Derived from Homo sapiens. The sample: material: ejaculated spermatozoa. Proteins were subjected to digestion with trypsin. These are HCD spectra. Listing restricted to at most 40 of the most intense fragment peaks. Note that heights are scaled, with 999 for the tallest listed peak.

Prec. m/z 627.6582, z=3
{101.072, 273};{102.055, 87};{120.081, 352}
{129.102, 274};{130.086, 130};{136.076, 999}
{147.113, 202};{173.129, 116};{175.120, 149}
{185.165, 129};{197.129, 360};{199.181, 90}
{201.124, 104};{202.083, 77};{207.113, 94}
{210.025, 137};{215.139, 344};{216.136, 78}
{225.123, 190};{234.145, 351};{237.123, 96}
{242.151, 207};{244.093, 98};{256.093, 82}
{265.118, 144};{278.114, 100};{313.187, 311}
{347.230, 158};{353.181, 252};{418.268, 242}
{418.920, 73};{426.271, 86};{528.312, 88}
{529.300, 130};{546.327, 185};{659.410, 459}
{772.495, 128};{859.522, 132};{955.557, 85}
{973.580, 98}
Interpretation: ELQDSATYNSLLQALSK
How sure: 99%
Precursor error: +0.0 ppm
Cleavages seen: 9 of 16
Protein match: Dynein regulatory complex protein 9 (IQCG, Q9H095)
Protein positions: 185-201
Precursor neutral mass: 1879.953 Da
Matched peaks:
ion	m/z
immonium Q	101.07
a1	102.06
y1-H2O	129.10
y1-NH3	130.09
immonium Y	136.08
y1	147.11
y4-NH3^2+	201.12
int NS	202.08
a2	215.14
y2-H2O	216.14
b2-H2O	225.12
y2	234.15
int TY-CO	237.12
int LQ	242.15
int QD	244.09
int TY	265.12
int YN	278.11
int LQA	313.19
y3	347.23
b3-H2O	353.18
y4	418.27
int LLQA	426.27
y5-H2O	528.31
y5-NH3	529.30
y5	546.33
y6	659.41
y7	772.50
y8	859.52
y9-H2O	955.56
y9	973.58